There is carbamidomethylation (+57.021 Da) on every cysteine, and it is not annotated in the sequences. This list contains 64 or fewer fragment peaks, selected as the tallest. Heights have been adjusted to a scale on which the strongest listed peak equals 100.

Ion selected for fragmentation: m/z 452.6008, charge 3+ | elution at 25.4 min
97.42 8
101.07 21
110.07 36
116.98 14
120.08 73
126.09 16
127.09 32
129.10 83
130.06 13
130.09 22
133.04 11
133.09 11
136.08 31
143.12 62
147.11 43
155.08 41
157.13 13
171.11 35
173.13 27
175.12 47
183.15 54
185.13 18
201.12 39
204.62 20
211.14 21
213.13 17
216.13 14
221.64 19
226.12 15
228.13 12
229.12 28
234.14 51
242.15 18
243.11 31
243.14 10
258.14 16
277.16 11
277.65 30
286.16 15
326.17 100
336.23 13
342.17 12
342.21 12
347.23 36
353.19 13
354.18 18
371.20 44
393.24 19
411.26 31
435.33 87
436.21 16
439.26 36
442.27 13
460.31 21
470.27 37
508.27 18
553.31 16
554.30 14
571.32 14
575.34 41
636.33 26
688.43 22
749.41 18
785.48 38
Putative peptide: KNQVTPLDILSK - secure, 99%
Theoretical neutral mass: 1354.7820 Da
Precursor error: -1.1 ppm
Precursor neutral mass: 1354.781 Da
Cleavage: one end was not made by the enzyme
Annotated peaks:
imm. Q: 101.07
y(1)-H2O: 129.10
y(1)-NH3: 130.09
y(1): 147.11
y(2)-H2O: 216.13
b(2)-NH3: 226.12
y(2): 234.14
b(2): 243.14
b(5)-H2O^2: 277.16
b(5)-NH3^2: 277.65
b(5)^2: 286.16
internal PLD: 326.17
y(3): 347.23
b(3)-H2O: 353.19
b(3)-NH3: 354.18
b(3): 371.20
y(7)^2: 393.24
internal VTPL: 411.26
internal PLDI: 439.26
a(4): 442.27
y(4): 460.31
b(4): 470.27
b(5)-H2O: 553.31
b(5): 571.32
y(5): 575.34
y(6): 688.43
y(7): 785.48

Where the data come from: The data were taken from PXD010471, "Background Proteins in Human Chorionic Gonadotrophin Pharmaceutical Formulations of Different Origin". The biological material was derived from Homo sapiens. Formulations dissolved in 50 mM TEAB, reduced with DTT, alkylated with iodoacetamide, trypsin-digested overnight; LC-MS/MS on a Q Exactive. The digesting enzyme was trypsin. Spectra were acquired by HCD fragmentation; the instrument was Q Exactive.